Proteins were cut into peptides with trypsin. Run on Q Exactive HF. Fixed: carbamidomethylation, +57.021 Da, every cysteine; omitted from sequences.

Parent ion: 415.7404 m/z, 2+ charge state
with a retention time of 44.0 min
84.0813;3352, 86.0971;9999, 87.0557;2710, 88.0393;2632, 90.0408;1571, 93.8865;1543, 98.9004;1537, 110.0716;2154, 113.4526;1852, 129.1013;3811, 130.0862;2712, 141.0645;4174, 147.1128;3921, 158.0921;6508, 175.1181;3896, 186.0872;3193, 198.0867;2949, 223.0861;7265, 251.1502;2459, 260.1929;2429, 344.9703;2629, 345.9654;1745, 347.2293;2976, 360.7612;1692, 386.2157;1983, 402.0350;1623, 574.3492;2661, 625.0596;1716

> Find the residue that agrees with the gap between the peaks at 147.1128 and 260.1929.
Gap 113.0801: leucine or isoleucine (L/I), residue mass 113.0841.

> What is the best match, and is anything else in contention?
{"NAALNSLK": "firm, 98%"}

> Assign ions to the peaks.
m/z 86.10: Imm-L/I
m/z 158.09: a2
m/z 147.11: y1
m/z 129.10: y1-H2O
m/z 84.08: Imm-K-NH3
m/z 186.09: b2
m/z 347.23: y3
m/z 130.09: y1-NH3
m/z 87.06: a1
m/z 574.35: y5
m/z 260.19: y2